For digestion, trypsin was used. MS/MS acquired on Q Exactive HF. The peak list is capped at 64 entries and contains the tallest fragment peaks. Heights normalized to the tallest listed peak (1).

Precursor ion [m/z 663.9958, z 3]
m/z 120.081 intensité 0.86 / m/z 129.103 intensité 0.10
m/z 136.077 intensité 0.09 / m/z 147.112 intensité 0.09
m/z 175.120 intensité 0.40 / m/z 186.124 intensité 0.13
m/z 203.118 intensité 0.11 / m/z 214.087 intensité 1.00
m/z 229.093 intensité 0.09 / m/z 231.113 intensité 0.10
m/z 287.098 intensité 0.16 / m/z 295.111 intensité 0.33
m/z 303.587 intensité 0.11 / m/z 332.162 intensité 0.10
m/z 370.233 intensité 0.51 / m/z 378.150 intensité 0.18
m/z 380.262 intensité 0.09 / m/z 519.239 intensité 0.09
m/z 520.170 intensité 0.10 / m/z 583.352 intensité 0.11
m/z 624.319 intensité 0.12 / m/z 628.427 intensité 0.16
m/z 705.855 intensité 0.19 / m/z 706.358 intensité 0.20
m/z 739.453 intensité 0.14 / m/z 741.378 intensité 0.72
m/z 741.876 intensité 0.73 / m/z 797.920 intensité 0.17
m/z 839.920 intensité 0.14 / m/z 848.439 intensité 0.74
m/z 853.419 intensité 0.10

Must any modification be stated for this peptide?
Yes (oxidation on M2).

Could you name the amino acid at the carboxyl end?
Arginine, symbol R.

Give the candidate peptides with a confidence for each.
- FM(+15.99)TIAYYTEDRPTPLR (0.99)

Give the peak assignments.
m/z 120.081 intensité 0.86 imm F / m/z 129.103 intensité 0.10 none
m/z 136.077 intensité 0.09 imm Y / m/z 147.112 intensité 0.09 none
m/z 175.120 intensité 0.40 y1 / m/z 186.124 intensité 0.13 none
m/z 203.118 intensité 0.11 none / m/z 214.087 intensité 1.00 none
m/z 229.093 intensité 0.09 none / m/z 231.113 intensité 0.10 b2-CH4SO
m/z 287.098 intensité 0.16 none / m/z 295.111 intensité 0.33 b2
m/z 303.587 intensité 0.11 none / m/z 332.162 intensité 0.10 b3-CH4SO
m/z 370.233 intensité 0.51 y6++ / m/z 378.150 intensité 0.18 b3-H2O
m/z 380.262 intensité 0.09 none / m/z 519.239 intensité 0.09 none
m/z 520.170 intensité 0.10 none / m/z 583.352 intensité 0.11 y5
m/z 624.319 intensité 0.12 y10++ / m/z 628.427 intensité 0.16 none
m/z 705.855 intensité 0.19 y11++ / m/z 706.358 intensité 0.20 y11++ M+1
m/z 739.453 intensité 0.14 y6 / m/z 741.378 intensité 0.72 y12++
m/z 741.876 intensité 0.73 y12++ M+1 / m/z 797.920 intensité 0.17 y13++
m/z 839.920 intensité 0.14 y14-NH3++ / m/z 848.439 intensité 0.74 y14++
m/z 853.419 intensité 0.10 none

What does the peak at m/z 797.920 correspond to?
m/z 797.920 is y13++: the last 13 residues (IAYYTEDRPTPLR), charge 2+.